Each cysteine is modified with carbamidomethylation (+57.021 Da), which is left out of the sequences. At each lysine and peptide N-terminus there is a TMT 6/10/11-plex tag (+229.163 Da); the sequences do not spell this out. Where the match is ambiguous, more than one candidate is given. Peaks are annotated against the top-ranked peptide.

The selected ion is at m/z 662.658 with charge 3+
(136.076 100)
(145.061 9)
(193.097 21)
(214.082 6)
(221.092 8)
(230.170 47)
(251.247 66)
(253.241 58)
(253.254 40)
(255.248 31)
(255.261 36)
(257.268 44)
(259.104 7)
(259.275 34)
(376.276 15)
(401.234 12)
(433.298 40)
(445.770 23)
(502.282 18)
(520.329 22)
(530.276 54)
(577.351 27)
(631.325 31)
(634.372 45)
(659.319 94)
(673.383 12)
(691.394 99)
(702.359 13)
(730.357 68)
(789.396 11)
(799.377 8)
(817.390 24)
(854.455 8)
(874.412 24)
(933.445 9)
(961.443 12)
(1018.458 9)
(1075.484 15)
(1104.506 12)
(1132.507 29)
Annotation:
ion	m/z
imm Y	136.08
int(SG)	145.06
int(GY-CO)	193.10
int(GY)	221.09
intact tag	230.17
int(GSGG)	259.10
y_1	376.28
b_3	401.23
y_2	433.30
a_4	502.28
y_3	520.33
b_4	530.28
y_4	577.35
a_5	631.33
y_5	634.37
b_5	659.32
y_6-H2O	673.38
y_6	691.39
a_6	702.36
b_6	730.36
a_7	789.40
b_7-H2O	799.38
b_7	817.39
y_7	854.46
b_8	874.41
a_9	933.45
b_9	961.44
b_10	1018.46
b_11	1075.48
a_12	1104.51
b_12	1132.51
Likeliest peptide: GGGEEASGSGGGYGGGSGK 99%
Mods: only the fixed ones; Calculated monoisotopic mass: 1984.9492 Da; Bond coverage: 16 of 18; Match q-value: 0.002; Taxon: Homo sapiens; Neutral mass: 1984.952 Da; Specificity: one end was not made by the enzyme

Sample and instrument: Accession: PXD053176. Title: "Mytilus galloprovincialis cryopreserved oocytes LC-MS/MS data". The origin of the sample is Mytilus galloprovincialis. Sample details: material: oocytes; multiplexed conditions: seawater control, DMSO 1.5 M, ethylene glycol 1.5 M, each cryoprotectant with flash freezing or monitored slow freezing; fraction: 2. Protease for the digest: trypsin. Tandem mass spectra were obtained on LTQ Orbitrap Elite.